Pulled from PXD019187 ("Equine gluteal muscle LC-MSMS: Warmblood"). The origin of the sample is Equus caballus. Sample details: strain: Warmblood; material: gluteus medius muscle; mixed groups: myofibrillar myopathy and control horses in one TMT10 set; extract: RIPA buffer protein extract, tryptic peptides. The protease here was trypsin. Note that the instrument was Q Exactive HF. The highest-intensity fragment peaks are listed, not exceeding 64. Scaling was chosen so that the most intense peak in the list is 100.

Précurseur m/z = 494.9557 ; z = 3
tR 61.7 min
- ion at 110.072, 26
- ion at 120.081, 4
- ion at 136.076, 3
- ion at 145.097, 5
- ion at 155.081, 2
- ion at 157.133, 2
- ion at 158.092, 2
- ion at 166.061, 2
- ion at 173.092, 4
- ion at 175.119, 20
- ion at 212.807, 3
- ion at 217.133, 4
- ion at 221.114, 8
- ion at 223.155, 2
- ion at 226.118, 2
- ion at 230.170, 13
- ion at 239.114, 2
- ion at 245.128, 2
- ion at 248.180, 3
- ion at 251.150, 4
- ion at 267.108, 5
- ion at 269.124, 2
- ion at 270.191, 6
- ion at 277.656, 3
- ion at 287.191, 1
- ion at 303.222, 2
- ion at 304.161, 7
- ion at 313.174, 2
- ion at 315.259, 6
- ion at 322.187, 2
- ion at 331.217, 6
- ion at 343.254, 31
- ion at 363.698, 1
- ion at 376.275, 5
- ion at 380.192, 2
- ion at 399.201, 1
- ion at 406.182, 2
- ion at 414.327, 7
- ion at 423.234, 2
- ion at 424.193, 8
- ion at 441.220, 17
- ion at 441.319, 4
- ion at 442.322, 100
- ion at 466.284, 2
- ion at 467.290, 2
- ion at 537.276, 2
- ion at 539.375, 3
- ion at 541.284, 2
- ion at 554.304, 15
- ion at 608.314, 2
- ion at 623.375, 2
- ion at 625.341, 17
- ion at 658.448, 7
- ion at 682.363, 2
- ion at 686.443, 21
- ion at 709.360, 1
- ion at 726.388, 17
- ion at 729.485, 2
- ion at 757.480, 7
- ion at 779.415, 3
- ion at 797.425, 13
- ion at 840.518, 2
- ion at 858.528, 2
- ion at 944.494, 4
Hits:
#1 [TMT6plex]-LVPFATALHER | 99%
Precursor mass error: -7.0 ppm
Cleavages seen: 10 of 10
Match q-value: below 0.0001
Measured neutral mass: 1481.845 Da
Annotation:
442.32 → b2
343.25 → b1
110.07 → immonium H
686.44 → b4
175.12 → y1
625.34 → y5
441.22 → y3
726.39 → y6
554.30 → y4
797.43 → y7
230.17 → tag ion
424.19 → y3-NH3
221.11 → y3^2+
414.33 → a2
658.45 → a4
757.48 → b5
304.16 → y2
315.26 → a1
267.11 → internal HE
145.10 → internal AT-CO
251.15 → internal LH
217.13 → internal PF-CO
120.08 → immonium F
173.09 → internal AT
944.49 → y8
779.42 → y7-H2O
277.66 → y4^2+
539.38 → b3
155.08 → internal AT-H2O
322.19 → internal ALH
729.49 → a5
158.09 → y1-NH3
313.17 → y5^2+
537.28 → y4-NH3
840.52 → b6-H2O
245.13 → internal PF
608.31 → y5-NH3
858.53 → b6
423.23 → internal TALH
380.19 → internal LHE
223.16 → internal LH-CO
239.11 → internal HE-CO
363.70 → y6^2+
709.36 → y6-NH3